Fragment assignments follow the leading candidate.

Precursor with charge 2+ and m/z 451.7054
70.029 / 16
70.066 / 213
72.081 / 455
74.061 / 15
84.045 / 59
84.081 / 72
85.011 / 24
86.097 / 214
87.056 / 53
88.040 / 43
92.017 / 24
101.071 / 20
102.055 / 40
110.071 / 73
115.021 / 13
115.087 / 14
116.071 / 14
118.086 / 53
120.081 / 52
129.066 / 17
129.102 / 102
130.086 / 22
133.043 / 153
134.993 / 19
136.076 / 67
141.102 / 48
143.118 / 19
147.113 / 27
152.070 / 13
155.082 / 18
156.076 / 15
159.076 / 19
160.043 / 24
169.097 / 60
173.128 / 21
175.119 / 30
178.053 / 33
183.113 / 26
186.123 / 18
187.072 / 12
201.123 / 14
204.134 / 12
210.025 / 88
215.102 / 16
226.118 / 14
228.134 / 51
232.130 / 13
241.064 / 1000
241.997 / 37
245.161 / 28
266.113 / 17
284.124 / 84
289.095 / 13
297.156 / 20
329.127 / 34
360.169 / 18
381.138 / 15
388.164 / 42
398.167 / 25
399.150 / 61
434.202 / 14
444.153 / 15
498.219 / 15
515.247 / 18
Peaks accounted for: 118.086 y(1) +V, 232.130 y(2) +N, 515.247 y(5) +PAD, 129.066 b(2) +AG, 228.134 b(3) +V, 388.164 b(4) +C[Carbamidomethyl], 215.102 y(2)-NH3, 498.219 y(5)-NH3, 101.071 a(2), 360.169 a(4), 284.124 int PAD, 329.127 int C[Carbamidomethyl]PA, 398.167 int PADN, 444.153 int C[Carbamidomethyl]PAD, 70.066 imm(P), 72.081 imm(V), 87.056 imm(N), 88.040 imm(D), 133.043 imm(C(cam))
Best hit: AGVC[Carbamidomethyl]PADNV
Reliability: 60%
Measured neutral mass: 901.396 Da

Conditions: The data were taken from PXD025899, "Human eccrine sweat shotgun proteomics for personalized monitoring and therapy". In terms of species, the sample is from Homo sapiens. Sample details: material: eccrine sweat; clinical group: healthy. Protein digestion was performed with trypsin. The instrument in this experiment was Q Exactive Plus. Note that fragments of known charge are reported as if singly charged.